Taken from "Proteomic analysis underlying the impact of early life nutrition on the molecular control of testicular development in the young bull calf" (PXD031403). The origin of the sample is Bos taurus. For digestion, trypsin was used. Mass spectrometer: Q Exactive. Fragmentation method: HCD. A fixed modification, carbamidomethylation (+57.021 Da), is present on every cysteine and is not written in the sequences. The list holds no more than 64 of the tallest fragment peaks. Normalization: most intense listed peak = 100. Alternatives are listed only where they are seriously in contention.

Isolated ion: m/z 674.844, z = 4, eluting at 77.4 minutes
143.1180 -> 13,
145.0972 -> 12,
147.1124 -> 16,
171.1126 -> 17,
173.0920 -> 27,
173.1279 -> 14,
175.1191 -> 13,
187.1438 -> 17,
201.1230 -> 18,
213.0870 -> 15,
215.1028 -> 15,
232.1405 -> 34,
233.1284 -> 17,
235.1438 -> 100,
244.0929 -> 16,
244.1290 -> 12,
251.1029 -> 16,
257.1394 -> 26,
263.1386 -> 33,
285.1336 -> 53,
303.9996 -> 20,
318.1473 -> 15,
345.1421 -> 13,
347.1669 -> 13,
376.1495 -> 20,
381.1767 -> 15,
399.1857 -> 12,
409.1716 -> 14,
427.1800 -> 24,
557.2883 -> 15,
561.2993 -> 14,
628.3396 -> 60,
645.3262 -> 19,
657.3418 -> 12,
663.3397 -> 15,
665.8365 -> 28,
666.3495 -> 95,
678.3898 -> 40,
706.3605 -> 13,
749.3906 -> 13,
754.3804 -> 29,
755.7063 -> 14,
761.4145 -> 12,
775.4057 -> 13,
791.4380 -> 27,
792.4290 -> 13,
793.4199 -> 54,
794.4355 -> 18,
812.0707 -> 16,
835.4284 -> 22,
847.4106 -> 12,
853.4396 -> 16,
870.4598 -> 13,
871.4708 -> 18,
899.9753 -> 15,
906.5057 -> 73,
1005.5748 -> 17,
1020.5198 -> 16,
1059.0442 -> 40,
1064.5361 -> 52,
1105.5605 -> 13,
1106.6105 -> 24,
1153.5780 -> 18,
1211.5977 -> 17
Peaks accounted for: {"y1": 175.1191, "y2": 232.1405, "a2": 235.1438, "b2": 263.1386, "internal AVM(+15.99)": 318.1473, "y3": 347.1669, "y5": 561.2993, "y20³⁺": 706.3605, "y7": 761.4145, "y23³⁺": 812.0707, "y20²⁺": 1059.0442, "y11": 1153.5780}
Candidate sequences:
1) YVAVM(+15.99)PPHIGDHPLTGAYTVTLDGR (confidence 0.90)
Chemical formula: C121H186N32O36S; Explained intensity: 21%; Bonds covered: 8 of 24; Protein's organism: Bos taurus; Residues the ladder does not order: Y1-V2, A3-M5, P6-L14, T15-Y18, T19-V20, T21-L22
Probably co-isolated: QDTVIDGSFIVR (2+), giving b2 244.0929, b3 345.1421, b5 557.2883, y6 678.3898, y7 793.4199, y8 906.5057, y9 1005.5748